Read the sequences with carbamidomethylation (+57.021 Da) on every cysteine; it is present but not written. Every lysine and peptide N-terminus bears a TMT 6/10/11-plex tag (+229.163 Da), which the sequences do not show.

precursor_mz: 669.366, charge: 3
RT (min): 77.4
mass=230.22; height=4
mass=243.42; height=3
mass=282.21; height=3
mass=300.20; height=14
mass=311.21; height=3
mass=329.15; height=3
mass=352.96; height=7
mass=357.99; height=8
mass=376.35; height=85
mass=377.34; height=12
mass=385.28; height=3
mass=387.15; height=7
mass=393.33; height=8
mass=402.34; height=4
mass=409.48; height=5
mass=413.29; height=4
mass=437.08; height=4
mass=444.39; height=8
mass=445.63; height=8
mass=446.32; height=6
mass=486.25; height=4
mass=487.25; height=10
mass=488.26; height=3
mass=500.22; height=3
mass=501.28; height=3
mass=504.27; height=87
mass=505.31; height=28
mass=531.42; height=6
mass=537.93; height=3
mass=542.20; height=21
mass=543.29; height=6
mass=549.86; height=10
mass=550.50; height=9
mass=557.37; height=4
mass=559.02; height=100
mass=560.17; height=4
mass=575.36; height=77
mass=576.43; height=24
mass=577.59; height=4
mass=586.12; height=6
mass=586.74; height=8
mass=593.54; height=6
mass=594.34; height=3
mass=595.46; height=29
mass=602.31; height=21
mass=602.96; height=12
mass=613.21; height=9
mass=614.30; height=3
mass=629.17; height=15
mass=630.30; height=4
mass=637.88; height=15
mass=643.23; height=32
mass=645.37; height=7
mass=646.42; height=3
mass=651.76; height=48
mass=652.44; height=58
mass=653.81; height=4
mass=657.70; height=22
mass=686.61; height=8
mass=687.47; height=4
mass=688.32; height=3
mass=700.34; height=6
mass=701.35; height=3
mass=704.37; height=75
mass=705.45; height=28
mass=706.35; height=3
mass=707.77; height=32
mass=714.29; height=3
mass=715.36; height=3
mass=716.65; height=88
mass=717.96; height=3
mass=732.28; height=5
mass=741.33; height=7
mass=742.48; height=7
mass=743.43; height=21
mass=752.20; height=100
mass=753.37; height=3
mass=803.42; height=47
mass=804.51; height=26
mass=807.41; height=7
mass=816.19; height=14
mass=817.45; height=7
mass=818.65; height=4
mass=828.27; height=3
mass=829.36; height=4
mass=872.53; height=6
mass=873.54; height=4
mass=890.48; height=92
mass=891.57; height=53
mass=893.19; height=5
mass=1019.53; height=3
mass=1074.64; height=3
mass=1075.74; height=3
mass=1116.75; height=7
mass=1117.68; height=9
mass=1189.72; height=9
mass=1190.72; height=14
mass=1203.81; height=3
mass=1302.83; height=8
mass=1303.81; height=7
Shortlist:
#1 TISNSASPSDIEAQK (prob. 99%)
Modifications: only the fixed ones; Chemical formula: C79[13C]8H146N20[15N]2O31; Theoretical neutral mass: 2005.0733 Da; Backbone bonds with an ion: 13 of 14; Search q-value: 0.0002; Protein match: Adiponectin receptor 1b (PAPYR_325, A0ABQ8UX79); Taxon: Paratrimastix pyriformis
Peak annotations: 376.35 y(1); 377.34 y(1) isotope; 444.39 b(2); 487.25 y(2)-NH3; 488.26 y(2)-NH3 isotope; 504.27 y(2); 505.31 y(2) isotope; 531.42 b(3); 549.86 y(8)-H2O++; 557.37 y(3)-H2O; 559.02 y(8)++; 575.36 y(3); 576.43 y(3) isotope; 586.74 b(10)-H2O++ or b(10)-NH3++; 595.46 b(10)++; 602.31 y(9)++; 637.88 y(10)++; 645.37 b(4); 646.42 b(4) isotope; 651.76 b(11)++; 704.37 y(4); 705.45 y(4) isotope; 715.36 b(5)-NH3; 716.65 b(12)++; 752.20 b(13)++; 803.42 b(6); 804.51 b(6) isotope; 816.19 b(14)++; 817.45 y(5); 818.65 y(5) isotope; 890.48 b(7); 891.57 b(7) isotope; 1019.53 y(7); 1074.64 b(9); 1075.74 b(9) isotope

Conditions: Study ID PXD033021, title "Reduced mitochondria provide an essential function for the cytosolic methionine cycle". The sample is from Paratrimastix pyriformis. Experimental condition: material: cells; tmt channels: differential centrifugation subcellular fractions (LOPIT). Proteins were cut into peptides with trypsin. Acquisition: CID on Orbitrap Fusion. Low-resolution MS/MS; allow 0.5 m/z on fragment masses.